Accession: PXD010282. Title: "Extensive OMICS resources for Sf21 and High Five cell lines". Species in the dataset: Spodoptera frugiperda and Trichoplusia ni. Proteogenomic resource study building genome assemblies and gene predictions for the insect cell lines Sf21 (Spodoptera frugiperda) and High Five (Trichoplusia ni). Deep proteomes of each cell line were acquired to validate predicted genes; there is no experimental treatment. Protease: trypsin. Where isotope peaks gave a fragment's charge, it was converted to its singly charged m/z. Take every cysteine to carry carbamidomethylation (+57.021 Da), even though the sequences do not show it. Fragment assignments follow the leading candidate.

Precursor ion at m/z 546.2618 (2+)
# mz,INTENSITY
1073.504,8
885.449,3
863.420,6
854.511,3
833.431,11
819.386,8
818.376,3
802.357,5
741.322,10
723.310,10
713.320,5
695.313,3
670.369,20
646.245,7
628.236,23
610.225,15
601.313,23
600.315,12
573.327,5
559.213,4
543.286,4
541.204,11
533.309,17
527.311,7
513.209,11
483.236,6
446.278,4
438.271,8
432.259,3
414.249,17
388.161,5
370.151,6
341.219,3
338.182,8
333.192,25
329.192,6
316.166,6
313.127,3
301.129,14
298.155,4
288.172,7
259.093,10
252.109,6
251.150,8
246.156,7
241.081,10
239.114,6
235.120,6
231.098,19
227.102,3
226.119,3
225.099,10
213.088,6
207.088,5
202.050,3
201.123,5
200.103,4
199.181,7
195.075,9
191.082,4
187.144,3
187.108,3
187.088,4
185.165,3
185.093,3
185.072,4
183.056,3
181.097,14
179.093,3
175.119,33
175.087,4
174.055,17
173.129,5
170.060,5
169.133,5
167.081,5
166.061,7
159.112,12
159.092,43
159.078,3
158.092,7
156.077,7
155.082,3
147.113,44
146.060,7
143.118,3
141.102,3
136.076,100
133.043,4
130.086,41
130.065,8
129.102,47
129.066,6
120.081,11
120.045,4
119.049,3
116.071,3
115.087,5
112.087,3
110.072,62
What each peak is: y1 = 147.113; y2 = 333.192; y3 = 446.278; y4 = 533.309; y5 = 670.369; y6 = 833.431; b2 = 259.093; b4 = 559.213; b5 = 646.245; y1-H2O = 129.102; y1-NH3 = 130.086; y2-NH3 = 316.166; b2-H2O = 241.081; b4-H2O = 541.204; b5-H2O = 628.236; b6-H2O = 741.322; a2 = 231.098; SI-CO internal = 173.129; SI internal = 201.123; HS-H2O internal = 207.088; HS internal = 225.099; YH internal = 301.129; HSI internal = 338.182; YHS-H2O internal = 370.151; YHS internal = 388.161; immonium H = 110.072; immonium Y = 136.076; immonium W = 159.092
Possible sequences: {"EEYHSIWK": "99%"}
PTMs: none
Molecular formula: C51H70N12O15
Precursor error: +0.6 ppm
Explained intensity: 55%
Backbone bonds with an ion: 6 of 7
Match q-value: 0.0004
Residues the ladder does not order: none